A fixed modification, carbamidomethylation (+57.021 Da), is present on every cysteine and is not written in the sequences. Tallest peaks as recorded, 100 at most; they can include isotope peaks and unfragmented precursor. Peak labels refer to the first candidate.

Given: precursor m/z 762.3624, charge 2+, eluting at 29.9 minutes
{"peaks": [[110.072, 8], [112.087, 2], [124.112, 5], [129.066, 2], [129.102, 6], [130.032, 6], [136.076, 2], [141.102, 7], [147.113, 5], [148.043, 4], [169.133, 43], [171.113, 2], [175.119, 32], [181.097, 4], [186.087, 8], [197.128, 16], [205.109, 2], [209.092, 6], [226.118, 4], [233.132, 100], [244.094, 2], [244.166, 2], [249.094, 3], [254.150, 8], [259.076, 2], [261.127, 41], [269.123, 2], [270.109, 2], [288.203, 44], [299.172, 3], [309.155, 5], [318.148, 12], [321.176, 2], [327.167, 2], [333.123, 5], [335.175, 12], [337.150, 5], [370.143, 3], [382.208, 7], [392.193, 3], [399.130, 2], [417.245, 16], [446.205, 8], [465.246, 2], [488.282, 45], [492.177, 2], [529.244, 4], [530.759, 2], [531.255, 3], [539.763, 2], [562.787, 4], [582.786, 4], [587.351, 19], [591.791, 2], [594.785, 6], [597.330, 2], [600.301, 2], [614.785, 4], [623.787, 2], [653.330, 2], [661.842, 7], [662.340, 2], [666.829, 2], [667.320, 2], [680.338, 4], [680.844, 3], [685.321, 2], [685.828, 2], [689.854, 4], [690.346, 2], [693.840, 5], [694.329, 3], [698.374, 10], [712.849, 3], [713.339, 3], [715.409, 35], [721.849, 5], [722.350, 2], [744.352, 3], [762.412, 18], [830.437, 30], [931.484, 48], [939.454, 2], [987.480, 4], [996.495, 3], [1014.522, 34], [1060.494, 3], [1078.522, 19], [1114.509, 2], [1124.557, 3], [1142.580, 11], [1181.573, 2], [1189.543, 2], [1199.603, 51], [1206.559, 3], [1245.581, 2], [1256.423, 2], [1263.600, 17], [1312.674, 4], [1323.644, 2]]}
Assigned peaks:
233.132  a2
1199.603  y11-CH4SO
931.484  y8
488.282  y4
288.203  y2
261.127  b2
715.409  y6
1014.522  y9-CH4SO
175.119  y1
830.437  y7
587.351  y5
1078.522  y9
1263.600  y11
417.245  y3
197.128  b2-CH4SO
318.148  b3
1142.580  y10-CH4SO
254.150  b3-CH4SO
446.205  b4
186.087  GQ internal
382.208  b4-CH4SO
594.785  y10-H2O(2+)
333.123  GQM[+15.9949] internal
680.338  y12-NH3(2+)
529.244  b5-CH4SO
299.172  LGQ internal
531.255  y9-NH3(2+)
680.844  y12-NH3(2+)+i
1189.543  y10-NH3
492.177  QM[+15.9949]TD internal
530.759  y9-H2O(2+)
1245.581  y11-H2O
623.787  y11-NH3(2+)
539.763  y9(2+)
171.113  LG internal
244.094  DQ internal
112.087  R-NH3 immonium
What it could be:
#1 M[+15.9949]LGQM[+15.9949]TDQVAELR (confidence 99%)
Formula: C61H106N18O23S2; Calculated mass: 1522.7120 Da; Matched intensity: 70%; Bond coverage: 11 of 12; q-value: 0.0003; Precursor neutral mass: 1522.710 Da; Residues the ladder does not order: M1-L2

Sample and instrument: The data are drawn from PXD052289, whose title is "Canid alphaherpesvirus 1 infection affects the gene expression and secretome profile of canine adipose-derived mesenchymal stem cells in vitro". The sample was sourced from Canis lupus familiaris. The study asks how infection with canid alphaherpesvirus 1 changes canine adipose-derived mesenchymal stem cells. Cells from six donor dogs were left uninfected or infected, and the proteins they secreted into serum-free medium over 48 hours were profiled by label-free LC-MS/MS. Conditions of this sample: material: secretome (conditioned medium) of adipose-derived mesenchymal stem cells; medium: DMEM low glucose. Protein cleavage by trypsin. Instrument for these spectra: Q Exactive Plus.